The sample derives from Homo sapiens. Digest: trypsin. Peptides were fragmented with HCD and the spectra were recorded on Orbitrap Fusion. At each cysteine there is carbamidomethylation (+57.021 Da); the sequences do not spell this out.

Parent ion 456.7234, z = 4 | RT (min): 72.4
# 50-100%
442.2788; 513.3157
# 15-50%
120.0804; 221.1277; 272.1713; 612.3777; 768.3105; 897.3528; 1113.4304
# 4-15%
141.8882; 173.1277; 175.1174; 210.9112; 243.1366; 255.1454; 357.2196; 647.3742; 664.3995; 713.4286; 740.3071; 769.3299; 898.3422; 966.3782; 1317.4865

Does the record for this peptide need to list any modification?
No modification to report.

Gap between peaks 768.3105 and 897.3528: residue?
Subtraction gives 129.0423, which matches the residue mass of glutamate (E) (129.0426).

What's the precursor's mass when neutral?
1822.864 Da, i.e. (m/z − 1.00728) × 4.

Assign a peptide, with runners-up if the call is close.
1) GQDHCGIESEVVAGIPR | 99%

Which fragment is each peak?
y1 +R 175.1174
y2 +P 272.1713
y4 +GI 442.2788
y5 +A 513.3157
y6 +V 612.3777
b7 768.3105
b8 +E 897.3528
b10 +SE 1113.4304
y2-17 255.1454
b9-18 966.3782
internal IE 243.1366

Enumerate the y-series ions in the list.
y1, y2, y4, y5 and y6.

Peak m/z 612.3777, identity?
m/z: 612.3777 | Ion: y6 | Description: the last 6 residues (VAGIPR), charge 1+